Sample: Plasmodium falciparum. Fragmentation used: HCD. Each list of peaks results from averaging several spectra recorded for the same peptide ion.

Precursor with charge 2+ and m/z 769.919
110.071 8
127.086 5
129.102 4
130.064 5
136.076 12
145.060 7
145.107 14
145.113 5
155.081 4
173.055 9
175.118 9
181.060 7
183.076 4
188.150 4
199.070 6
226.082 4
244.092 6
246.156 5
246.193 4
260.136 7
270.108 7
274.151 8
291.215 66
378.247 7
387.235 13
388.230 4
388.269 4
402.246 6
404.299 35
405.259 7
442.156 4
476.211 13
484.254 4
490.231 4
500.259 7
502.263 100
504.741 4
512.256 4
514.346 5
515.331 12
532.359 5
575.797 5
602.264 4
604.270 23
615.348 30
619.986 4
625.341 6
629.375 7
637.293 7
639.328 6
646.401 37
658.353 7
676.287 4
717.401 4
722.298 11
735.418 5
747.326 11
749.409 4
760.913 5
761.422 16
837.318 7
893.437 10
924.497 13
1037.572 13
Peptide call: (+144.10)-ELDLYDNQIK(+144.10)
Est. probability: 0.99
Molecular formula: C63[13C]6H111N15[15N]2O22
Explained intensity: 60%
Cleavages seen: 9 of 9
Stretches of unproven order: none
Peak identities: {"b(3)": 502.263, "y(1)": 291.215, "y(4)": 646.401, "y(2)": 404.299, "b(4)": 615.348, "y(5)": 761.422, "whole tag": 145.107, "y(7)": 1037.572, "y(6)": 924.497, "b(2)": 387.235, "y(3)-NH3": 515.331, "imm Y": 136.076, "b(6)": 893.437, "b(1)": 274.151, "y(4)-NH3": 629.375, "a(1)": 246.156, "prec-H2O^2+": 760.913, "y(3)": 532.359, "y(3)-H2O": 514.346, "b(3)-H2O": 484.254}